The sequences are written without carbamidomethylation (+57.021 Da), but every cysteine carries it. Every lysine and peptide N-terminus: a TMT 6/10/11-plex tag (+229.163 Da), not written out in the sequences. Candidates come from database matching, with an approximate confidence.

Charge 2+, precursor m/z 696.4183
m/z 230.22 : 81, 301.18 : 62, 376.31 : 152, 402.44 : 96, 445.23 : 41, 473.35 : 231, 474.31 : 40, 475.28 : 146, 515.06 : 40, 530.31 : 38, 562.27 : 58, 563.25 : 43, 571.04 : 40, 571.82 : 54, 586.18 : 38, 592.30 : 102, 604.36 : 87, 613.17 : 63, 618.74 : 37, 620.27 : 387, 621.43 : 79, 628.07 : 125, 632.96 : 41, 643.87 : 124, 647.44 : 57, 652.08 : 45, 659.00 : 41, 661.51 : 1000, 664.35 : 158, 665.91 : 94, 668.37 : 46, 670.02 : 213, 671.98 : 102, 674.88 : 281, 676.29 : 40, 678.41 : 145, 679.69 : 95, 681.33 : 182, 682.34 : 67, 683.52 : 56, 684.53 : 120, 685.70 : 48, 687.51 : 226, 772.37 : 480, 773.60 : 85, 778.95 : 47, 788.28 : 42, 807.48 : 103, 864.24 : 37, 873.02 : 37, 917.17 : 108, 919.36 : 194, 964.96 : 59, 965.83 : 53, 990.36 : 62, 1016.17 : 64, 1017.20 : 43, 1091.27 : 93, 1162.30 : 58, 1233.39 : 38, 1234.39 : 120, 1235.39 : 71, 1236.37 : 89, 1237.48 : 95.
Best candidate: ATAFPAEVK
Conf.: 99%
Modified residues: only the fixed ones
Formula: C59[13C]8H108N12[15N]2O17
Calculated monoisotopic mass: 1390.8226 Da
Bonds covered: 6 of 8
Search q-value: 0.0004
Species: Homo sapiens
Measured neutral mass: 1390.822 Da
Residues whose order the peaks leave open: T2-A3, P5-A6
Peaks accounted for:
301.18 b1
376.31 y1
445.23 a3
473.35 b3
474.31 b3 M+1
475.28 y2
586.18 y3-H2O
592.30 a4
604.36 y3
620.27 b4
621.43 b4 M+1
687.51 precursor-H2O++
772.37 y5
788.28 b6
919.36 y6

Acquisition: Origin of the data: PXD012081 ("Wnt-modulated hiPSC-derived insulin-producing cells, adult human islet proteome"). Source species: Homo sapiens. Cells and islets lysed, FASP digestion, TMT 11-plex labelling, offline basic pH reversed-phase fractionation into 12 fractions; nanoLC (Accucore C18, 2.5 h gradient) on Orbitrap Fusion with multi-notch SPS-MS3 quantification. Sample details: run type: fraction series; material: hiPSC-derived pancreatic endocrine cells and adult pancreatic islets (mixed in TMT pool); extract: basic pH reversed-phase peptide fraction. For digestion, trypsin was used. Instrument and fragmentation method: Orbitrap Fusion, CID. Fragment m/z values are accurate only to about 0.5.